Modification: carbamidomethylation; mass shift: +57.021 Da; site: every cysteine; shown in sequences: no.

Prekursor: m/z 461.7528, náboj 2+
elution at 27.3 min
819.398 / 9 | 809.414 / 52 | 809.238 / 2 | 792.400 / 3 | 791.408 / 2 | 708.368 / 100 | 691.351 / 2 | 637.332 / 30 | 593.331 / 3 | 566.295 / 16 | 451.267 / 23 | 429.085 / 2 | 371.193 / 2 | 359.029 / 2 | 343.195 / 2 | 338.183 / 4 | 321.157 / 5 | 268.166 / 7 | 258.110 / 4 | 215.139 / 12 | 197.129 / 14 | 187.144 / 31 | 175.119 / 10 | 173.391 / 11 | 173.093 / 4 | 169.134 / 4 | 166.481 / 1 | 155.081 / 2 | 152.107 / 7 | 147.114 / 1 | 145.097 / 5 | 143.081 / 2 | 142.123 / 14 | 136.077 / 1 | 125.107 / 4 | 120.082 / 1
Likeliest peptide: LTAADLYR
Est. probability: 99%
Chemical formula: C41H67N11O13
Theoretical neutral mass: 921.4920 Da
Mass error: -1.0 ppm
Explained intensity: 83%
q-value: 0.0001
From protein: Ribulose bisphosphate carboxylase large chain (cbbL, A0A0D8FYF3)
Residues: 72-79
Species: Ferrimicrobium acidiphilum
Residues whose order the peaks leave open: none
Fragment annotation:
819.398 / 9 = n/a | 809.414 / 52 = y7+ | 809.238 / 2 = n/a | 792.400 / 3 = n/a | 791.408 / 2 = y7-H2O+ | 708.368 / 100 = y6+ | 691.351 / 2 = n/a | 637.332 / 30 = y5+ | 593.331 / 3 = n/a | 566.295 / 16 = y4+ | 451.267 / 23 = y3+ | 429.085 / 2 = n/a | 371.193 / 2 = internal-AADL | 359.029 / 2 = n/a | 343.195 / 2 = n/a | 338.183 / 4 = y2+ | 321.157 / 5 = y2-NH3+ | 268.166 / 7 = b3-H2O+ | 258.110 / 4 = internal-AAD | 215.139 / 12 = b2+ | 197.129 / 14 = b2-H2O+ | 187.144 / 31 = a2+ | 175.119 / 10 = y1+ | 173.391 / 11 = n/a | 173.093 / 4 = internal-TA | 169.134 / 4 = n/a | 166.481 / 1 = n/a | 155.081 / 2 = internal-TA-H2O | 152.107 / 7 = n/a | 147.114 / 1 = n/a | 145.097 / 5 = internal-TA-CO | 143.081 / 2 = internal-AA | 142.123 / 14 = n/a | 136.077 / 1 = immonium Y | 125.107 / 4 = n/a | 120.082 / 1 = n/a

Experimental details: The material is from Ferrimicrobium acidiphilum DSM 19497. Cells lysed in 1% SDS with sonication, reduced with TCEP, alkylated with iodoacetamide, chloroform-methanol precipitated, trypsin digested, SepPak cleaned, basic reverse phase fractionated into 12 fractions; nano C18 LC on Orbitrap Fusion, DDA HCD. Experimental condition: run type: fraction series; strain: DSM 19497; material: cells; fraction: basic reverse phase fraction 08. Digestion protease: trypsin. Data were collected with HCD fragmentation on Orbitrap Fusion.